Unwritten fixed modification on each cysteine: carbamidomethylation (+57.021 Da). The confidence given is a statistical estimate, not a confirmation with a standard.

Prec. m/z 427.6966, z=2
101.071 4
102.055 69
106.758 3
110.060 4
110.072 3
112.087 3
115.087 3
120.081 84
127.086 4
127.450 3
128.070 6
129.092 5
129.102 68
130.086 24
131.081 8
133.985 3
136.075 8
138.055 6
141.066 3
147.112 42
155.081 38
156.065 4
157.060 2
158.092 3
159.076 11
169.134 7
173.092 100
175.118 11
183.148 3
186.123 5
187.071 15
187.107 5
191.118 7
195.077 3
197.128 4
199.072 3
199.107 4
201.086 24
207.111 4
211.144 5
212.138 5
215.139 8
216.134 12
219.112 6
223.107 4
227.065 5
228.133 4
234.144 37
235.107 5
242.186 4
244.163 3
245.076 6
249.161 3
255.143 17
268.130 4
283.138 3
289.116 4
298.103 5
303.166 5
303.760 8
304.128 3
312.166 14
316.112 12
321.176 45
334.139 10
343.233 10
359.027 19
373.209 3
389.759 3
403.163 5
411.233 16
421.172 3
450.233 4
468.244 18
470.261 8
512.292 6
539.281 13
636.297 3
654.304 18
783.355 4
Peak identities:
m/z 102.055: immonium E
m/z 120.081: immonium F
m/z 129.102: y1-H2O
m/z 130.086: y1-NH3
m/z 147.112: y1
m/z 159.076: internal-DA-CO
m/z 173.092: a2
m/z 187.071: internal-DA
m/z 191.118: internal-AF-CO
m/z 201.086: b2
m/z 207.111: internal-FS-CO
m/z 216.134: y2-H2O
m/z 219.112: internal-AF
m/z 227.065: internal-ED-H2O
m/z 234.144: y2
m/z 235.107: internal-FS
m/z 245.076: internal-ED
m/z 298.103: b3-H2O
m/z 303.166: y3-H2O
m/z 316.112: b3
m/z 321.176: y3
m/z 334.139: internal-DAF
m/z 421.172: internal-DAFS
m/z 450.233: y4-H2O
m/z 468.244: y4
m/z 539.281: y5
m/z 636.297: y6-H2O
m/z 654.304: y6
m/z 783.355: y7
First choice: AEDAFSSK
Confidence in the match: 99%
Theoretical neutral mass: 853.3818 Da
Precursor mass error: -3.6 ppm
Explained intensity: 68%
Bonds covered: 7 of 7
Source protein: Protein clueless (clu, A1ZAB5)
Organism: Drosophila melanogaster
Measured neutral mass: 853.379 Da
Residues the ladder does not order: none

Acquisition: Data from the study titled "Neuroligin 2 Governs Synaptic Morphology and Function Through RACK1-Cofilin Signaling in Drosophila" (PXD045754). The sample originates from Drosophila melanogaster. Conditions of this sample: extract: affinity pull-down. Proteolytic enzyme: trypsin. Spectra were acquired by HCD fragmentation; the instrument was Q Exactive.